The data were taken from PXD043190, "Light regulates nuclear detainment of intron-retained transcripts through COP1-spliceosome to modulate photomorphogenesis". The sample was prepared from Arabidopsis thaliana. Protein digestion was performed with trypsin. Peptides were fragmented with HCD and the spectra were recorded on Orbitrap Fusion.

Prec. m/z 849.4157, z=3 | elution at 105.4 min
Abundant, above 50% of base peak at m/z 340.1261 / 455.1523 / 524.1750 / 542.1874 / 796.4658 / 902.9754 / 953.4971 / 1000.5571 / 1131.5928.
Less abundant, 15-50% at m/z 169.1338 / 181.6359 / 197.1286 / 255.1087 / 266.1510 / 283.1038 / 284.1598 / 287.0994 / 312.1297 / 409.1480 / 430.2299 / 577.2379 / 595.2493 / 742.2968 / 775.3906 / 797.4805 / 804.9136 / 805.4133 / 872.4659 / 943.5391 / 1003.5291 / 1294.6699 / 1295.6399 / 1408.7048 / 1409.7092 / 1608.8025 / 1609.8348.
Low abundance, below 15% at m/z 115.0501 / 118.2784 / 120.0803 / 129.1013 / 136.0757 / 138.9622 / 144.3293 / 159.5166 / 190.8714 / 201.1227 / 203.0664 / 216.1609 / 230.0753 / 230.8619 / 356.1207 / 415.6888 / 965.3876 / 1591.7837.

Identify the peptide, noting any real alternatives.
{"[Gln->pyro-Glu]-QGGGGDSVTPVSLNYMGFPLRPGEK": "99%"}

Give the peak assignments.
115.0501	internal-GG
120.0803	Imm-F
129.1013	y1-H2O
136.0757	Imm-Y
169.1338	internal-PV-CO
197.1286	internal-PV
201.1227	internal-VT
203.0664	internal-DS
230.0753	internal-GGD
255.1087	a4
266.1510	internal-PVS-H2O
283.1038	b4
284.1598	internal-PVS
287.0994	internal-GGGD
312.1297	a5
340.1261	b5
430.2299	y4
455.1523	b6
524.1750	b7-H2O
542.1874	b7
742.2968	b9
796.4658	y7
804.9136	y14(2+)
805.4133	y14(2+) M+1
902.9754	y16(2+)
943.5391	y8
953.4971	y17(2+)
1000.5571	y9
1131.5928	y10
1294.6699	y11
1408.7048	y12
1409.7092	y12 M+1
1591.7837	y14-NH3
1608.8025	y14

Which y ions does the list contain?
y4, y7, y8, y9, y10, y11, y12, y14, y16 and y17.

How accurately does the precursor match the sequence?
The theoretical value, m/z 849.4163, yields a relative error of -0.7 ppm.

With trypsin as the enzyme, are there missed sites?
None present.

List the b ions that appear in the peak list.
b4, b5, b6, b7 and b9.